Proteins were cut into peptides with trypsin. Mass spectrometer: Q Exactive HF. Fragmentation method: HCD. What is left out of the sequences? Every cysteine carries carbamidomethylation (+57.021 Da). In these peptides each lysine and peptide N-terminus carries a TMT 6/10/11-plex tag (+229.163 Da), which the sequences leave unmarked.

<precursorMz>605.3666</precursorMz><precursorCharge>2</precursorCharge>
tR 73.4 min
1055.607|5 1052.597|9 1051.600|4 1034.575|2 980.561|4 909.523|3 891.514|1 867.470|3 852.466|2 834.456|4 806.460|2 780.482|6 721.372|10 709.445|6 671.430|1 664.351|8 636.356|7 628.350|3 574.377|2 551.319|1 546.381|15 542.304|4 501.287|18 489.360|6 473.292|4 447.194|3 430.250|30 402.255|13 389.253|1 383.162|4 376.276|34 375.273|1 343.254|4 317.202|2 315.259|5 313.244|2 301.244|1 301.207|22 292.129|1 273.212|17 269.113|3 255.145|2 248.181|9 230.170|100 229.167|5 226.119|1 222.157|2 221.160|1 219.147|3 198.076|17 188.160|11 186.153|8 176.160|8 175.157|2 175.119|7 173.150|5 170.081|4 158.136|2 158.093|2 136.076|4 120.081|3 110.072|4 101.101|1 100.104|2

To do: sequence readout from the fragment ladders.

The precursor has m/z 605.3666 and charge 2+, which gives a neutral mass of 1208.719 Da.

y series | from C-terminus | start H2O + H+ (19.018):
y1 376.276: +357.258 = K(+229.16)
y2 489.360: +113.084 = L/I
y3 546.381: +57.021 = G
y4 709.445: +163.064 = Y
y5 780.482: +71.037 = A
y6 909.523: +129.041 = E
Delta (MH+ - last y): 300.20 = A with the terminal +229.16

The b series is read from the N-terminus and starts from a proton (1.007):
b1 301.207: +300.200 = A with the terminal +229.16
b2 430.250: +129.043 = E
b3 501.287: +71.037 = A
b4 664.351: +163.064 = Y
b5 721.372: +57.021 = G
b6 834.456: +113.084 = L/I
Final b -> MH+ less water: 357.26 = K(+229.16)

The spectrum matches AEAYGLK, whose calculated mass is 1208.717 Da. Caveat: nothing in these steps tells L from I.

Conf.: 99%
Explained peaks:
  230.170 cleaved tag
  376.276 y(1)
  430.250 b(2)
  301.207 b(1)
  501.287 b(3)
  273.212 a(1)
  546.381 y(3)
  402.255 a(2)
  721.372 b(5)
  664.351 b(4)
  636.356 a(4)
  489.360 y(2)
  709.445 y(4)
  780.482 y(5)
  473.292 a(3)
  834.456 b(6)
  136.076 imm Y
  909.523 y(6)
  806.460 a(6)
  891.514 y(6)-H2O
  292.129 internal AYG